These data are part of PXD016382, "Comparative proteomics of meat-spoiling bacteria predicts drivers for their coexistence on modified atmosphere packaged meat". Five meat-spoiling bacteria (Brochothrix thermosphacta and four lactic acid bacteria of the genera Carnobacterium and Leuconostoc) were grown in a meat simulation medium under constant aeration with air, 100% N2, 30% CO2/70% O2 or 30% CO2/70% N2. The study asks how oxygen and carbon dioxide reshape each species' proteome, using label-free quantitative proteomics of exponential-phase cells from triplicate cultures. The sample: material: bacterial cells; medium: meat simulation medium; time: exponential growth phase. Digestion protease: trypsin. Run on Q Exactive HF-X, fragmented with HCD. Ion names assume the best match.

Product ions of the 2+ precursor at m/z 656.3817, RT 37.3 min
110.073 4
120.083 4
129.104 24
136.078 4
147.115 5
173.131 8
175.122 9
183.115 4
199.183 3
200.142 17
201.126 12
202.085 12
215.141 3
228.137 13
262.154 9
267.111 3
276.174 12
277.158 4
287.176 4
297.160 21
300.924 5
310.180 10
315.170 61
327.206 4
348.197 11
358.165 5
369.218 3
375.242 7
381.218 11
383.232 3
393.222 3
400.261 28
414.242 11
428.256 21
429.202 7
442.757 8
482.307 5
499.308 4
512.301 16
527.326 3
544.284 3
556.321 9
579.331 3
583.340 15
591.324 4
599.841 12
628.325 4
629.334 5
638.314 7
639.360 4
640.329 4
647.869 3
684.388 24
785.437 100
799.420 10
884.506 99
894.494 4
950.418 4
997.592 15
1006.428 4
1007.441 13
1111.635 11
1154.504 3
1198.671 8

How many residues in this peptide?
Number of residues: 12.

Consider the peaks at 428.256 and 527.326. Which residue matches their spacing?
Difference 99.070, in line with valine (V) (residue mass 99.068).

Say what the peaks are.
175.12 y1, 262.15 y2, 375.24 y3, 512.30 y4, 583.34 y5, 684.39 y6, 785.44 y7, 393.22 y7 2+, 884.51 y8, 442.76 y8 2+, 997.59 y9, 1111.64 y10, 556.32 y10 2+, 1198.67 y11, 599.84 y11 2+, 201.13 b2, 315.17 b3, 428.26 b4, 527.33 b5, 591.32 y11-NH3 2+, 183.12 b2-H2O, 297.16 b3-H2O, 173.13 a2, 287.18 a3, 400.26 a4, 647.87 parent-NH3 2+, 200.14 int NI-CO, 202.09 int SN, 228.14 int NI, 327.21 int NIV, 414.24 int SNIV, 110.07 Imm-H

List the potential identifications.
ISNIVTTAHISR
Confidence: very strong

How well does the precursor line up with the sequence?
The m/z calculates to 656.3726, so the error is +13.9 ppm.

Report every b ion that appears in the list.
b2, b3, b4 and b5.